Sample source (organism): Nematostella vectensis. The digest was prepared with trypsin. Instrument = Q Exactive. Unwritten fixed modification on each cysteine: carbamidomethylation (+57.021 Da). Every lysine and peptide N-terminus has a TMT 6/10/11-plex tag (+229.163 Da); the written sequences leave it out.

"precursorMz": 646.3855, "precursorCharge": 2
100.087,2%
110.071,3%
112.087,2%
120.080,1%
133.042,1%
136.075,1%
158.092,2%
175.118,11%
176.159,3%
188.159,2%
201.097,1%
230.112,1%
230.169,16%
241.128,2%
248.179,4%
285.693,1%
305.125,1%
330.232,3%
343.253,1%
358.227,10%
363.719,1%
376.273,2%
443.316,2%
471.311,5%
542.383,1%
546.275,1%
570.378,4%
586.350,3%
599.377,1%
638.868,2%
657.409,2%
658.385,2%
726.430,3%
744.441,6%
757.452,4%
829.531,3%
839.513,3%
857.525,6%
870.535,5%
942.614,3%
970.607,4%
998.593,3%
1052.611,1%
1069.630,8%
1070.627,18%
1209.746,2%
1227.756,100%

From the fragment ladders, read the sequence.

The 2+ precursor at m/z 646.3855 corresponds to a neutral mass of 1290.756 Da.

Here is the b series, read from the N-terminus and starting from a proton (1.007):
b1 358.227: +357.220 = Q with the terminal +229.16
b2 471.311: +113.084 = L/I
b3 570.378: +99.067 = V
b4 657.409: +87.031 = S
b5 744.441: +87.032 = S
b6 857.525: +113.084 = L/I
b7 970.607: +113.082 = L/I
Delta (MH+ - H2O - last b): 303.15 = possibly M(+15.99) + R

Putting the steps together: QLVSSLL<gap 303.15>. This is not a full sequence. L is written for L/I.

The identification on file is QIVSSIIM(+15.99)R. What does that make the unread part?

303.15: M(+15.99)R, 303.137 by calculation
Total: 1290.753 Da calculated, 1290.756 Da from the precursor.

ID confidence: 99%
Interpreted peaks: y1 +R (175.118), b1 +Q (358.227), b2 +I (471.311), b3 +V (570.378), b4 +S (657.409), b5 +S (744.441), b6 +I (857.525), b7 +I (970.607), y1-17 (158.092), y2-17 (305.125), y6-64 (658.385), y7-64 (757.452), y8-64 (870.535), b5-18 (726.430), b6-18 (839.513), a1 (330.232), a2 (443.316), a3 (542.383), a6 (829.531), a7 (942.614), R-17 immonium (112.087), tag ion (230.169)